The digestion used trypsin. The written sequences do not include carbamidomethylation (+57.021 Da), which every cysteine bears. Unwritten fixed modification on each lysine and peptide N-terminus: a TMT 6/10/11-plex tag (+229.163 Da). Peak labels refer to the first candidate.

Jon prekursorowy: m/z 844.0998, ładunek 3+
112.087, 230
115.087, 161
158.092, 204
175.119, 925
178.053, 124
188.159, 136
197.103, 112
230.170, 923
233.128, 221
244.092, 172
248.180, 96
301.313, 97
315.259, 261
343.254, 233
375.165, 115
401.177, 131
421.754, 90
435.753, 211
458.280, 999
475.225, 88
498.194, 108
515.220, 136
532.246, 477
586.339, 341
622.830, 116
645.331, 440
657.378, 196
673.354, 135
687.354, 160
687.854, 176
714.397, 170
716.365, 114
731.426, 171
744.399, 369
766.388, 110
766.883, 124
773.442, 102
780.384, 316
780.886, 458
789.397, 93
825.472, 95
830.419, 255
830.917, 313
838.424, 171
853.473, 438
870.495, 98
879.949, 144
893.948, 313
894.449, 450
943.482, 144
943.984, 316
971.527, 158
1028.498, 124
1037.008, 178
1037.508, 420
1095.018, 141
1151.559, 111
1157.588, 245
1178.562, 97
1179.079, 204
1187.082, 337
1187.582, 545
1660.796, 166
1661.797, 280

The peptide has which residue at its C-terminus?
Arginine, R.

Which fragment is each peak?
112.087 is immonium R-NH3, 158.092 is y1-NH3, 175.119 is y1, 230.170 is intact tag, 244.092 is int(DQ), 315.259 is a1, 343.254 is b1, 375.165 is int(PYN), 401.177 is y3-NH3, 435.753 is b6^2+, 458.280 is b2, 475.225 is y4, 515.220 is y5-NH3, 532.246 is y5, 586.339 is b3, 622.830 is b9^2+, 645.331 is y6, 657.378 is b4, 687.354 is b10^2+, 687.854 is b10^2+ M+1, 714.397 is b5, 744.399 is y7, 780.384 is b12^2+, 780.886 is b12^2+ M+1, 838.424 is prec-NH3^3+, 853.473 is b6-NH3, 870.495 is b6, 893.948 is b14^2+, 894.449 is b14^2+ M+1, 943.482 is b15^2+, 943.984 is b15^2+ M+1, 971.527 is y9, 1028.498 is y19-NH3^2+, 1037.008 is y19^2+, 1037.508 is y19^2+ M+1, 1157.588 is y11, 1660.796 is y15, 1661.797 is y15 M+1

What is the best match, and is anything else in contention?
LDQAGRPYNEGEQVVIGGNER
Estimated confidence: 99%
Other contenders: -

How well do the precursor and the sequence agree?
That is an error of 0.0 ppm, since the calculated m/z is 844.0998.

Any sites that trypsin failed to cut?
No.